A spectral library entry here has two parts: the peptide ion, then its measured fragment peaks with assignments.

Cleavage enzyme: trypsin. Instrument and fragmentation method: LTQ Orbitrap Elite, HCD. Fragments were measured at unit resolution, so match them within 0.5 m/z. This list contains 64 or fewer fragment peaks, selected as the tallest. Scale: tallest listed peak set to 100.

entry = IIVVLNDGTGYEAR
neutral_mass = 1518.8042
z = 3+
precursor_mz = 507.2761
129.21|15.70
130.07|10.25
136.09|100.00 (immonium Y)
137.08|8.50
147.10|17.90
159.07|8.53
171.15|23.43
185.16|10.29
199.15|56.59 (a2)
200.15|6.44
201.07|8.31
213.15|6.74 (b4^2)
227.16|26.73 (b2)
228.14|11.66
246.16|12.89 (y2)
249.16|58.89
250.18|8.03
260.23|8.94
269.96|6.69
277.18|13.37
288.16|6.08
298.17|12.02 (y5^2 or a3)
316.19|5.82
326.30|18.18 (b3)
327.24|6.18
375.20|9.59 (y3)
425.35|9.70 (b4)
426.21|8.11
439.36|7.10
455.59|6.61
456.34|11.39
464.49|6.08
482.54|6.56
530.53|7.48
538.30|13.21 (y4)
539.37|14.59 (y10-H2O^2)
540.32|6.17
541.29|6.13
549.46|9.61
557.79|24.35
558.48|12.96
580.51|5.96
585.40|23.22
595.33|34.50 (y5)
596.32|11.27 (y5 iso1)
613.53|40.84
614.32|7.66
622.55|64.70
623.37|8.21
679.11|47.05
680.10|11.00
696.37|6.89 (y6)
731.50|16.27
735.37|10.19 (y7-H2O)
753.38|9.13 (y7)
800.55|16.16
801.50|9.83
850.42|9.73 (y8-H2O)
901.61|9.41
928.54|9.00
964.41|15.98 (y9-H2O)
965.42|10.35 (y9-H2O iso1)
1077.62|13.82
1078.51|8.98
Estimated probability: 99%

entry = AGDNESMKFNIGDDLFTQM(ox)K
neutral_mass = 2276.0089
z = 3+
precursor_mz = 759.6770
230.12|12.27
244.08|26.37 (b3)
288.07|12.20
294.22|24.91 (y2)
341.15|12.26 (b4-NH3)
358.16|14.25 (b4)
401.18|13.83
404.22|13.27 (y3-H2O)
429.14|11.73
459.25|17.21 (a5)
470.21|18.57 (b5-NH3)
487.14|27.73 (b5)
503.29|14.28
504.17|11.77
523.24|64.65 (y4)
524.33|14.72 (y4 iso1)
539.26|22.91
548.00|26.90 (b10^2)
560.39|12.19
581.74|17.44
590.35|20.31
606.34|28.96
670.35|98.00 (y5)
671.32|32.25 (y5 iso1)
687.29|13.60 (b7-H2O)
688.54|27.25
694.86|12.84
705.43|13.39 (b7)
721.45|15.23
727.02|15.38
727.99|14.71
739.60|14.62
747.69|14.11
748.40|22.08
750.77|12.81
754.23|25.81
783.47|28.69 (y6)
784.45|13.50 (y6 iso1)
787.10|27.71 (y13^2)
834.38|15.87
852.55|18.01 (y14^2)
864.11|18.24
896.21|62.01 (y15^2)
896.92|17.26
898.50|21.84 (y7)
899.45|11.88 (y7 iso1)
949.44|12.25
951.62|21.42
960.35|12.32
961.09|17.64
980.49|12.76 (b9)
1006.55|41.50
1007.51|17.09
1013.48|25.12 (y8)
1014.51|17.88 (y8 iso1)
1017.77|29.03 (y17^2)
1070.51|100.00 (y9)
1071.54|59.67 (y9 iso1)
1075.34|12.89 (y18^2)
1077.45|21.35
1094.55|44.51 (b10)
1095.54|31.81 (b10 iso1)
1103.74|15.17 (y19^2)
1183.62|16.49 (y10)
Estimated probability: 99%

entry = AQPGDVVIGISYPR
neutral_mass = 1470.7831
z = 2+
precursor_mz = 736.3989
129.05|8.30
136.09|12.57 (immonium Y)
155.13|5.01
166.05|7.14
172.07|6.96 (a2)
175.12|5.91 (y1)
183.05|21.52 (b2-NH3)
185.15|6.81
187.12|8.80
200.09|34.72 (b2)
201.06|4.52
207.20|12.29
215.14|8.41
235.13|19.24
242.21|4.88
255.13|4.91 (y2-NH3)
260.16|4.52
270.15|39.65
271.11|5.49
272.18|10.69 (y2)
341.26|32.40
369.18|47.97
370.08|6.54
381.19|4.86
435.27|10.06 (y3)
440.29|15.65
452.18|5.95 (b5-NH3)
468.24|32.32
469.23|7.98 (b5)
483.36|5.65
522.36|24.96 (y4)
553.30|6.94
581.34|13.77
582.36|4.78
593.34|8.52
635.44|14.60 (y5)
636.21|7.23
637.08|61.96 (y12^2)
638.32|11.14
667.36|5.04 (b7)
692.42|85.40 (y6)
693.48|20.67 (y6 iso1)
694.36|11.96
726.61|8.25
805.49|75.68 (y7)
806.55|21.62 (y7 iso1)
823.55|9.56
899.47|6.76
904.62|51.51 (y8)
905.61|18.63 (y8 iso1)
910.52|14.12
962.53|16.33
963.53|6.90
965.59|5.78
1003.65|19.09 (y9)
1004.67|9.83 (y9 iso1)
1024.51|22.18
1118.74|11.30 (y10)
1125.62|24.57
1175.74|18.37 (y11)
1176.73|8.70 (y11 iso1)
1238.73|7.26
1272.80|100.00 (y12)
1273.78|54.25 (y12 iso1)
Estimated probability: 99%

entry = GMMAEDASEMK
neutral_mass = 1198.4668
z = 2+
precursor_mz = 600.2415
113.08|52.73
129.19|17.32 (y1-H2O)
130.12|11.10
133.03|7.32
147.17|13.15 (y1)
161.05|53.93 (a2)
173.03|8.90
175.13|13.31
189.13|33.95 (b2)
201.13|15.76
203.13|18.65
228.10|21.52
234.98|9.47
258.24|9.46
260.13|18.71 (y2-H2O)
275.10|26.34
278.19|19.73 (y2)
299.68|8.77
302.17|13.41 (b3-H2O)
320.01|33.20 (b3)
327.17|8.11
341.20|37.30
355.14|8.52
363.17|8.55 (a4)
373.20|24.08 (b4-H2O)
425.13|8.14
426.33|7.92
428.98|8.26
453.41|7.89
454.28|7.41
468.49|8.13
478.81|13.31
487.43|10.52
492.32|7.51 (a5)
494.30|27.56 (y4)
497.93|9.02
506.31|13.41 (y9^2)
513.05|7.93
522.80|11.10
532.21|16.44
546.97|8.35
563.97|8.08
565.29|23.82 (y5)
566.18|10.06 (y5 iso1)
569.69|8.00
571.63|7.49 (y10^2)
582.12|15.67
583.11|8.10
590.59|7.77
591.24|10.90 (parent-H2O^2)
674.37|11.62
679.34|17.87
680.31|38.00 (y6)
681.20|9.15 (y6 iso1)
713.33|8.49
809.42|68.79 (y7)
810.45|26.49 (y7 iso1)
826.61|11.37
827.47|9.52
874.54|36.06
880.44|100.00 (y8)
881.40|47.37 (y8 iso1)
1011.49|67.50 (y9)
1012.56|36.43 (y9 iso1)
Estimated probability: 99%

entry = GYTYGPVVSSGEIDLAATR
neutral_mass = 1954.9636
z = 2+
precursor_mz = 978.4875
193.05|10.77 (a2)
197.14|9.92
296.34|11.85
304.08|10.88 (b3-H2O)
322.08|22.91 (b3)
348.15|9.95
384.15|10.36
418.26|14.36 (y4)
440.04|19.21
496.20|12.59
524.26|11.72 (b5-H2O)
531.36|11.38 (y5)
551.43|10.64
552.41|10.36
622.10|13.90
643.59|12.68
653.87|10.42
657.18|12.52
662.26|9.86
680.32|14.53
683.07|13.92
686.40|10.75
702.36|12.31
708.18|17.49 (y14^2)
728.35|9.80
731.69|14.09
739.64|13.87
746.61|9.95
751.33|10.28
759.34|15.61 (y7)
764.25|9.81
779.80|11.73
801.13|24.62
804.28|13.81
817.73|14.60
818.93|21.88
827.88|19.15
833.59|10.76
837.12|10.27
839.92|18.32
849.67|11.65
883.06|15.52
888.31|21.31 (y8)
924.98|16.38
945.67|15.54 (y9)
947.02|63.72
948.22|14.71
951.45|11.80
988.81|9.88
1013.50|15.89
1026.22|10.07
1032.60|30.37 (y10)
1033.51|12.41 (y10 iso1)
1119.65|100.00 (y11)
1120.67|30.81 (y11 iso1)
1181.54|10.10
1201.84|12.60
1218.61|34.96 (y12)
1219.72|23.94 (y12 iso1)
1220.55|14.07
1414.86|47.92 (y14)
1415.85|13.61 (y14 iso1)
1471.86|42.94 (y15)
1472.74|22.06 (y15 iso1)
Estimated probability: 99%

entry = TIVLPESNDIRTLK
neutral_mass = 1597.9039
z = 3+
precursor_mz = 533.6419
142.08|2.08
143.13|5.14
147.11|4.50 (y1)
171.12|1.42
177.12|1.52
185.20|11.35
186.42|1.92
187.18|80.42 (a2)
188.13|6.58
199.10|5.19
200.14|3.56
213.20|6.67
214.40|2.08
215.15|27.37 (b2)
216.15|3.36
221.16|6.68
225.05|3.03
227.08|5.81
228.14|2.54
239.10|2.15
280.96|1.45
295.14|2.71
296.18|1.57
299.11|1.43
314.26|14.18 (b3)
315.46|3.39
369.09|2.03
391.66|3.69
457.33|1.90
473.92|5.10 (y8^2)
499.38|4.86 (y4-H2O)
513.92|3.07
517.31|5.01 (y4)
522.91|3.90
538.52|4.07 (y9^2)
543.27|4.24
569.07|2.75
578.05|11.78 (y10-H2O^2)
579.05|4.00
580.09|1.41
586.87|100.00 (y10^2)
587.49|63.48
630.47|6.92 (y5)
631.42|1.65 (y5 iso1)
634.61|3.73
643.60|33.23 (y11^2)
644.51|4.57
656.33|1.43
693.15|37.50 (y12^2)
694.01|6.22
711.55|2.00
745.49|1.89 (y6)
840.54|4.33
859.58|2.06 (y7)
894.48|1.88
895.47|1.65
946.60|10.26 (y8)
947.57|5.29 (y8 iso1)
1026.64|2.19
1075.65|5.68 (y9)
1076.60|2.42 (y9 iso1)
1172.71|15.62 (y10)
1173.70|8.09 (y10 iso1)
1174.73|1.56
Estimated probability: 99%